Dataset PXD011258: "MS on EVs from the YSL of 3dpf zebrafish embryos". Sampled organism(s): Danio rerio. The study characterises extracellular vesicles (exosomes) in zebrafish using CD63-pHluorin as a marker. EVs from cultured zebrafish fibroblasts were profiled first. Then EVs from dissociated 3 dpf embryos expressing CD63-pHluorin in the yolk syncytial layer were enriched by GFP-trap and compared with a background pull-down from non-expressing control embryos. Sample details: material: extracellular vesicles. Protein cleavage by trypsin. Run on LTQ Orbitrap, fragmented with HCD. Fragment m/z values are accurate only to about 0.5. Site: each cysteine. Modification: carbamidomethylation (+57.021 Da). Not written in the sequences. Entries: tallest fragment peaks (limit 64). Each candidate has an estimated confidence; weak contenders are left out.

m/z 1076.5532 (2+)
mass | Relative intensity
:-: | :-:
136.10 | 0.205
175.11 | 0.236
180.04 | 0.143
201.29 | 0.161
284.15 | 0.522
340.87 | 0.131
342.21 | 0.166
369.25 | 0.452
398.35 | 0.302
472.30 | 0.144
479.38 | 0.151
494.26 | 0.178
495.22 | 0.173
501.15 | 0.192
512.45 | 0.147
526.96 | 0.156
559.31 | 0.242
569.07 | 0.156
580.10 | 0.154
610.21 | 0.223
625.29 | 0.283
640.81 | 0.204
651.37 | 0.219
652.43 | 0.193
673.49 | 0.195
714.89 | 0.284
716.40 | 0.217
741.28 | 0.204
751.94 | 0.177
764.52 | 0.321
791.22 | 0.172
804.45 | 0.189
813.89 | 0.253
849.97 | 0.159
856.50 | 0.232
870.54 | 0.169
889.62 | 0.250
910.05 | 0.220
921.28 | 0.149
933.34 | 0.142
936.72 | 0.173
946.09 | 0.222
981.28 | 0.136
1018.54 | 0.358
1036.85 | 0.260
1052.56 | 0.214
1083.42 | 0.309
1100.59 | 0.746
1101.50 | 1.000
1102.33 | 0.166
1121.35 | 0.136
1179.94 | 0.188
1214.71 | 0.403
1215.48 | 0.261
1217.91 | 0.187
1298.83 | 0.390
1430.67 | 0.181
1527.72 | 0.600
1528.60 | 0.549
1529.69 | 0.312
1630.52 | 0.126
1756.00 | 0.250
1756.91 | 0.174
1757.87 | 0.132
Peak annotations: {"y1 +R": 175.11, "y4 +LIA": 472.30, "y5 +S": 559.31, "y6 +N": 673.49, "y10": 1100.59, "y11 +N": 1214.71, "y13 +SE": 1430.67, "y14 +P": 1527.72, "y14++": 764.52, "b3 +LGL": 284.15, "b6 +INN": 625.29, "b10": 1052.56, "y3-NH3": 342.21, "b5-NH3": 494.26, "a4": 369.25, "y14 iso1": 1528.60}
Proposed sequence: LGLINNPSENPSNENSLIAR
Confidence: 0.99
Next best: none close
PTMs: none
Backbone bonds with an ion: 9 of 19
Protein match: UDP-glucose ceramide glucosyltransferase-like 1 (uggt1, A0A8M9QEQ5)
Residues: 787-806
Taxon: Danio rerio